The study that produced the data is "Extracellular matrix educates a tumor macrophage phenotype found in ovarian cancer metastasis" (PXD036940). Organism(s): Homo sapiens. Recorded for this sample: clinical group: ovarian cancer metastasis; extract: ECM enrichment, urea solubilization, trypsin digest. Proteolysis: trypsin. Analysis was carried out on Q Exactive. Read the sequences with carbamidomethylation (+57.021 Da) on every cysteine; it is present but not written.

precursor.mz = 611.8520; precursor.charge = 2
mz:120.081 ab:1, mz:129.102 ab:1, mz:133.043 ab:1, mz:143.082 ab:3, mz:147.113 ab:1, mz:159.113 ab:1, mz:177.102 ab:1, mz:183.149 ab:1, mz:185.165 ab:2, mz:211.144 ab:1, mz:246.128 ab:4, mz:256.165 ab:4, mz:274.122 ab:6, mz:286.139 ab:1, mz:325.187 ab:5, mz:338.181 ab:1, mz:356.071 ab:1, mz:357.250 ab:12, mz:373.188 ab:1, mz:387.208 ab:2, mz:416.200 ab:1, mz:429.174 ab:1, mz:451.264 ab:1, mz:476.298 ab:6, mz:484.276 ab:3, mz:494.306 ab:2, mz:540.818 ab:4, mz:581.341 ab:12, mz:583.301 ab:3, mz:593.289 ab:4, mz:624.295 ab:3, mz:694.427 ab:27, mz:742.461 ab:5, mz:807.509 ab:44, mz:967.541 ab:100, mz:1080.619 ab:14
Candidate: [Carbamyl]-VICILSHPIK (confidence 0.85)
Modified residues: carbamylation on the N-terminus
Precursor error: -0.7 ppm
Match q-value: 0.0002
Protein match: Rab GDP dissociation inhibitor beta (GDI2, P50395)
Location: 300-309
What each peak is:
129.102: y1-H2O
133.043: immonium C(cam)
143.082: b1
147.113: y1
183.149: PI-CO internal
211.144: PI internal
246.128: IC-CO internal
256.165: b2
274.122: IC internal
338.181: LSH internal
357.250: y3
387.208: ICI internal
416.200: b3
451.264: ILSH internal
476.298: y4-H2O
484.276: y8 2+
494.306: y4
540.818: y9 2+
581.341: y5
694.427: y6
807.509: y7
967.541: y8
1080.619: y9